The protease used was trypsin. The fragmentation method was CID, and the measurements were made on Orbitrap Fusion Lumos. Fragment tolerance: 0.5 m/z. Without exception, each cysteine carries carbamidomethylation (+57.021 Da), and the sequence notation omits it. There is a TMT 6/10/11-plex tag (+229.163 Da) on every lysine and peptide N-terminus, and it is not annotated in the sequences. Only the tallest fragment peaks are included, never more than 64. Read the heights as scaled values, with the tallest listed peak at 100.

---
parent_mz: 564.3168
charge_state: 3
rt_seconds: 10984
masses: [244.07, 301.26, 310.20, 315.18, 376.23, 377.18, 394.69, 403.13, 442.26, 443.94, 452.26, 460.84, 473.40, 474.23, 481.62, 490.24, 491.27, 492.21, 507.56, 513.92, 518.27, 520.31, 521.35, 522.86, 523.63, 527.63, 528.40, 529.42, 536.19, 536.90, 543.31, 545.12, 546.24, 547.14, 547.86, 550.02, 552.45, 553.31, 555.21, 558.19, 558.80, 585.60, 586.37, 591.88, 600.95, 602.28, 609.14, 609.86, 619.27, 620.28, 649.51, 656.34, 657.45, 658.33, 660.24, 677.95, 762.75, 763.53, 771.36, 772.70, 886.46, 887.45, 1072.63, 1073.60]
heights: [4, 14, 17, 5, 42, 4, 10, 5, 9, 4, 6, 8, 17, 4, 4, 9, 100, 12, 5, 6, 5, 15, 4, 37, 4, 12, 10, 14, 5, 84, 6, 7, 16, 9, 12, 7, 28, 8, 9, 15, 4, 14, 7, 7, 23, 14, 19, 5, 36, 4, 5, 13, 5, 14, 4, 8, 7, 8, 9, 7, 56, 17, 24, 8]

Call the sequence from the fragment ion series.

Precursor: m/z 564.3168; charge: 3+; neutral mass: 1689.929 Da.

y ions, from the C-terminus, starting at water plus a proton (19.018):
y1 376.23: +357.21 = K(+229.16)
y2 491.27: +115.04 = D
y3 619.27: +128.00 = Q
What is left from the last y ion to MH+: 1071.67 = an unresolved gap

b ladder (N-terminus first), start = proton (1.007):
b2 442.26: +441.25 = a gap, perhaps D + P, or L/I + V, after taking off the terminal +229.16
b3 543.31: +101.05 = T
b4 656.34: +113.03 = L/I
b5 771.36: +115.02 = D
b6 886.46: +115.10 = D
b7 1072.63: +186.17 = W
Subtract the last b ion from the whole peptide (MH+, less water): 600.30 = an unresolved gap

Combined: {441.25}TLDDWQDK. These steps give only the mass of each gap. L = Leu or Ile.

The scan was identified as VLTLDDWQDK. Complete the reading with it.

The gap of 441.25 is (tmt)-VL, calculated 441.315.
Total: 1689.934 Da calculated, 1689.929 Da from the precursor.

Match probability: 0.99
Assigned peaks:
y1 376.23
y2 491.27
y3 619.27
y3(2+) 310.20
y5(2+) 460.84
y6(2+) 518.27
b2 442.26
b3 543.31
b4 656.34
b5 771.36
b6 886.46
b6(2+) 443.94
b7 1072.63
b7(2+) 536.90
b8(2+) 600.95
b9(2+) 658.33
y3-NH3 602.28
b8-H2O(2+) 591.88
y2+i 492.21
y3+i 620.28
b4+i 657.45
b6+i 887.45
b7+i 1073.60